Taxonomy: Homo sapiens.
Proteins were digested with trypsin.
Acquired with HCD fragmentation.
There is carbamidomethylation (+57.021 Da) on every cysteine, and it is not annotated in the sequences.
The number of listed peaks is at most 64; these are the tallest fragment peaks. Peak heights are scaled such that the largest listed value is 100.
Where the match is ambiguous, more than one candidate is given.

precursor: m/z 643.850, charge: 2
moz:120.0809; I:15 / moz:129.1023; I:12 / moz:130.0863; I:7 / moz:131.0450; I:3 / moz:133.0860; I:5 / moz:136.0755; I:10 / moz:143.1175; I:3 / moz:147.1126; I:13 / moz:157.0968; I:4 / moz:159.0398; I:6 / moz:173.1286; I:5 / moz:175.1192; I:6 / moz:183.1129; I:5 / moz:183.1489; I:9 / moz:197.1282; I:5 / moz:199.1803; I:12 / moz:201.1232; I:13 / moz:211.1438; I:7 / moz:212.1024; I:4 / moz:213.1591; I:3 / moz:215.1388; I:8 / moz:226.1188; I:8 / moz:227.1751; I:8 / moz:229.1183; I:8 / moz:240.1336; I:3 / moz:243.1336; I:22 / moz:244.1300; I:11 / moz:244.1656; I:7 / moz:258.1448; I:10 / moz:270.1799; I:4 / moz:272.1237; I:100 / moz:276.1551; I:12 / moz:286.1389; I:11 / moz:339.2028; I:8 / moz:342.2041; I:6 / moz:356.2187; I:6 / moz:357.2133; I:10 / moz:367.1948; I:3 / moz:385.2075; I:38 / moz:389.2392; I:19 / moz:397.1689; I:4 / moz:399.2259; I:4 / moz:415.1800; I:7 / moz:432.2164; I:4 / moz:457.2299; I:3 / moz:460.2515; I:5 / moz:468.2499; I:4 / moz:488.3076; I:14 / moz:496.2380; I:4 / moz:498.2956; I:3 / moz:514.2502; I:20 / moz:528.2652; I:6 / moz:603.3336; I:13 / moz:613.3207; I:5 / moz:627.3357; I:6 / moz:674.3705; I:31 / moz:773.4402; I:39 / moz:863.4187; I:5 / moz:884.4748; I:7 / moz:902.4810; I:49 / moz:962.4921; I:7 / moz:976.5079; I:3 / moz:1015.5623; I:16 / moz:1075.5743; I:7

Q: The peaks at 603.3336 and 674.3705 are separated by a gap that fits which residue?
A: The gap amounts to 71.0369; the matching residue is alanine (A) at residue mass 71.0371.

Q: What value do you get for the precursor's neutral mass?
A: Mass (neutral) 1285.685 Da, computed as (m/z − 1.00728) × 2.

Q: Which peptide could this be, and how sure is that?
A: (carb)-DLLEVADVLEK
Reliability: very likely

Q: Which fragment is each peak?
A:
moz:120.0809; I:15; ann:? / moz:129.1023; I:12; ann:y1-H2O / moz:130.0863; I:7; ann:y1-NH3 / moz:131.0450; I:3; ann:a1 / moz:133.0860; I:5; ann:? / moz:136.0755; I:10; ann:? / moz:143.1175; I:3; ann:? / moz:147.1126; I:13; ann:y1 / moz:157.0968; I:4; ann:? / moz:159.0398; I:6; ann:b1 / moz:173.1286; I:5; ann:? / moz:175.1192; I:6; ann:? / moz:183.1129; I:5; ann:? / moz:183.1489; I:9; ann:? / moz:197.1282; I:5; ann:? / moz:199.1803; I:12; ann:internal-LL-CO / moz:201.1232; I:13; ann:internal-EV-CO / moz:211.1438; I:7; ann:? / moz:212.1024; I:4; ann:? / moz:213.1591; I:3; ann:internal-VL / moz:215.1388; I:8; ann:internal-LE-CO / moz:226.1188; I:8; ann:? / moz:227.1751; I:8; ann:internal-LL / moz:229.1183; I:8; ann:internal-EV / moz:240.1336; I:3; ann:? / moz:243.1336; I:22; ann:internal-LE / moz:244.1300; I:11; ann:a2 / moz:244.1656; I:7; ann:? / moz:258.1448; I:10; ann:y2-H2O / moz:270.1799; I:4; ann:? / moz:272.1237; I:100; ann:b2 / moz:276.1551; I:12; ann:y2 / moz:286.1389; I:11; ann:internal-VAD / moz:339.2028; I:8; ann:? / moz:342.2041; I:6; ann:internal-LEV / moz:356.2187; I:6; ann:internal-LLE / moz:357.2133; I:10; ann:a3 / moz:367.1948; I:3; ann:b3-H2O / moz:385.2075; I:38; ann:b3 / moz:389.2392; I:19; ann:y3 / moz:397.1689; I:4; ann:? / moz:399.2259; I:4; ann:internal-ADVL / moz:415.1800; I:7; ann:internal-EVAD / moz:432.2164; I:4; ann:? / moz:457.2299; I:3; ann:internal-DVLE / moz:460.2515; I:5; ann:? / moz:468.2499; I:4; ann:? / moz:488.3076; I:14; ann:y4 / moz:496.2380; I:4; ann:b4-H2O / moz:498.2956; I:3; ann:? / moz:514.2502; I:20; ann:b4 / moz:528.2652; I:6; ann:? / moz:603.3336; I:13; ann:y5 / moz:613.3207; I:5; ann:b5 / moz:627.3357; I:6; ann:? / moz:674.3705; I:31; ann:y6 / moz:773.4402; I:39; ann:y7 / moz:863.4187; I:5; ann:? / moz:884.4748; I:7; ann:y8-H2O / moz:902.4810; I:49; ann:y8 / moz:962.4921; I:7; ann:? / moz:976.5079; I:3; ann:? / moz:1015.5623; I:16; ann:y9 / moz:1075.5743; I:7; ann:?

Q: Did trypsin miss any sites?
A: No site was missed.

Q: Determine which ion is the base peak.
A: Assignment for m/z 272.1237: b2, i.e. the first 2 residues (DL), charge 1+.